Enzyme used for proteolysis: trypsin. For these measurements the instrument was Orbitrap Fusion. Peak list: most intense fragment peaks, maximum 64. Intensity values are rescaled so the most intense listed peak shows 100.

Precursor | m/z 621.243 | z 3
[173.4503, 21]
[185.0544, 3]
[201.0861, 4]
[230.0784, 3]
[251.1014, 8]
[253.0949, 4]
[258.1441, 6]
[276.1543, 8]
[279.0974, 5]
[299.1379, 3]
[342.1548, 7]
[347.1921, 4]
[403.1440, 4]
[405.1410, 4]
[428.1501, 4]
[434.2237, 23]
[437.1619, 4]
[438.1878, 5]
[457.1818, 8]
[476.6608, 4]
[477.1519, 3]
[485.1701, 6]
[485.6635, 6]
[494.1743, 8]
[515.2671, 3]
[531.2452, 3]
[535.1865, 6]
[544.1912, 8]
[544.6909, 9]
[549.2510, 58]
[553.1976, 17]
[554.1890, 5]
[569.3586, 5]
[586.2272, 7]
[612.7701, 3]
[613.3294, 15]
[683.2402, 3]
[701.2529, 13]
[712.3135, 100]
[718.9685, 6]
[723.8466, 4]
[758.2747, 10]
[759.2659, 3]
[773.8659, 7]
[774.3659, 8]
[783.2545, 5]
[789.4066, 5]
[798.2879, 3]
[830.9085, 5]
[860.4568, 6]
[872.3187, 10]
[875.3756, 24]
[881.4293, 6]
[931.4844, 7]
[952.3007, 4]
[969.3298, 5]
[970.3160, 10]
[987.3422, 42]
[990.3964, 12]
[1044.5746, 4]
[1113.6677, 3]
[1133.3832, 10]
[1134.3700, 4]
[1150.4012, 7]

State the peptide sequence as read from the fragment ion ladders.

For the precursor at m/z 621.243 in charge state 3+, the neutral mass is 1860.707 Da.

y ions read from the C-terminal end; the starting point is water plus a proton (19.018):
y2 276.1543: +257.1365 = a gap, perhaps E + K, or R + T
y3 347.1921: +71.0378 = A
y4 434.2237: +87.0316 = S
y5 549.2510: +115.0273 = D
y6 712.3135: +163.0625 = Y
y7 875.3756: +163.0621 = Y
y8 990.3964: +115.0208 = D
Gap between the last y ion and the whole peptide (MH+): 871.32 = a stretch of undetermined residues

For the b series, read from the N-terminus and start from a proton (1.007):
b 342.1548: +341.1475 = a stretch of undetermined residues
b 457.1818: +115.0270 = D
b 586.2272: +129.0454 = E
b 701.2529: +115.0257 = D
b 758.2747: +57.0218 = G
b 872.3187: +114.0440 = N
b 987.3422: +115.0235 = D
b 1150.4012: +163.0590 = Y

What the steps support is <341.1475>DEDGNDYYDSA<257.1365>; they leave the rest open.

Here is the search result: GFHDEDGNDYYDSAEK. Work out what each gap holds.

GFH weighs 341.149, for the gap of 341.1475.
EK weighs 257.138, for the gap of 257.1365.
Its calculated mass is 1860.707 Da, and the precursor gives 1860.707.

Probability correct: 0.99
Interpreted peaks: 712.3135 = y6, 549.2510 = y5, 987.3422 = b9, 875.3756 = y7, 434.2237 = y4, 701.2529 = b6, 990.3964 = y8, 758.2747 = b7, 872.3187 = b8, 970.3160 = b9-NH3, 1133.3832 = b10-NH3, 276.1543 = y2, 494.1743 = b9++, 251.1014 = internal-DY-CO, 457.1818 = b4, 1150.4012 = b10, 586.2272 = b5, 342.1548 = b3, 485.1701 = b9-H2O++, 485.6635 = b9-NH3++, 258.1441 = y2-H2O, 969.3298 = b9-H2O, 279.0974 = internal-DY, 438.1878 = y7++, 253.0949 = internal-HD, 428.1501 = b8-NH3++, 347.1921 = y3, 201.0861 = internal-AE, 403.1440 = internal-DSAE, 683.2402 = b6-H2O, 531.2452 = y5-H2O, 230.0784 = internal-ND